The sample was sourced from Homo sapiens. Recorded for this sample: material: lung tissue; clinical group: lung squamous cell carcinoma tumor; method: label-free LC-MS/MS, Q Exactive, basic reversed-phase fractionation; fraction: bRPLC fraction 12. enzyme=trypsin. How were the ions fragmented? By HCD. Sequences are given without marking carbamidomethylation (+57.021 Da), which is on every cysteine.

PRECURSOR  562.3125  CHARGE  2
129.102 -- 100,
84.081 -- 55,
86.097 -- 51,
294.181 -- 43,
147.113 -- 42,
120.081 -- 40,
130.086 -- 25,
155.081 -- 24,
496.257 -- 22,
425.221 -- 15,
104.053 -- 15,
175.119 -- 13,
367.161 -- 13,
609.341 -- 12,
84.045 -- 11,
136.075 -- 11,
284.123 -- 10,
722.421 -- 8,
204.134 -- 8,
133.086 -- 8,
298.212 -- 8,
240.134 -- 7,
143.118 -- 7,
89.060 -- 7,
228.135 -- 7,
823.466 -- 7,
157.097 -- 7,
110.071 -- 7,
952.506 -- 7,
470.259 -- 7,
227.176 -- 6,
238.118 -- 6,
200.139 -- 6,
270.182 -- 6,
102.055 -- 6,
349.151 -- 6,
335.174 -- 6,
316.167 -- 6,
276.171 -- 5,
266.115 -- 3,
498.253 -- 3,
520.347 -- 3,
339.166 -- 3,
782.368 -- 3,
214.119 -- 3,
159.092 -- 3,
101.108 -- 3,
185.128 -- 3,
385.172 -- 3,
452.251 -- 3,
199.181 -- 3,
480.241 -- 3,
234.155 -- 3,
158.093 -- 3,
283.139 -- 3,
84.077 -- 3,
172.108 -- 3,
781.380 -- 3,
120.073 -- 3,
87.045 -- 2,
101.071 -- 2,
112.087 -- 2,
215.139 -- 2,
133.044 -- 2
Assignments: y1 +K = 147.11; y2 +F = 294.18; y3 +M = 425.22; y4 +A = 496.26; y5 +L = 609.34; y6 +L = 722.42; y7 +T = 823.47; y8 +E = 952.51; b1 +[+43.0058]-K = 172.11; y1-H2O = 129.10; y1-NH3 = 130.09; y2-H2O = 276.17; b2-H2O = 283.14; b2-NH3 = 284.12; b3-NH3 = 385.17; b4-NH3 = 498.25; int(LA) = 185.13; int(LL-CO) = 199.18; int(TL) = 215.14; int(LL) = 227.18; int(LLA) = 298.21; int(LAM) = 316.17; imm E-H2O = 84.05; imm K-NH3 = 84.08; imm L/I = 86.10; imm K = 101.11; imm E = 102.06; imm M = 104.05; imm F = 120.08
Candidates:
1. [+43.0058]-KETLLAMFK (99%)
Mods: carbamylation on the N-terminus
Error: -0.2 ppm
From protein: Threonine--tRNA ligase 1, cytoplasmic (TARS1, P26639)
Species: Homo sapiens
Order taken from the database: none